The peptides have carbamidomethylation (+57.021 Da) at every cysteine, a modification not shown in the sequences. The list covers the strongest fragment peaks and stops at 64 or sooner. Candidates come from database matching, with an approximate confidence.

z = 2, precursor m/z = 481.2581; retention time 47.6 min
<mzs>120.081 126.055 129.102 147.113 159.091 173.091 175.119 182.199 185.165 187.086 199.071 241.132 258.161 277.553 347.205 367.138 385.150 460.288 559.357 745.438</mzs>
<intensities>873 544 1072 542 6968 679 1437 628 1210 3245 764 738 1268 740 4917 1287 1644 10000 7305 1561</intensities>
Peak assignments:
175.119 y1
347.205 y3
460.288 y4
559.357 y5
745.438 y6
199.071 b2-H2O
385.150 b3-H2O
173.091 int TA
159.091 Imm-W
Assignment: ESWVLTAR, probability 99%
Calculated mass: 960.5029 Da
Precursor error: -1.3 ppm
Protein: Hepatocyte growth factor (HGF, P14210)
Position in protein: 526-533
Taxon: Homo sapiens
Measured neutral mass: 960.502 Da
Stretches of unproven order: E1-S2, T6-A7

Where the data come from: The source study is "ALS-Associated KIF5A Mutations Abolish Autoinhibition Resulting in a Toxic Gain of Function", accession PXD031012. Source organism: Homo sapiens. Protein digestion was performed with trypsin.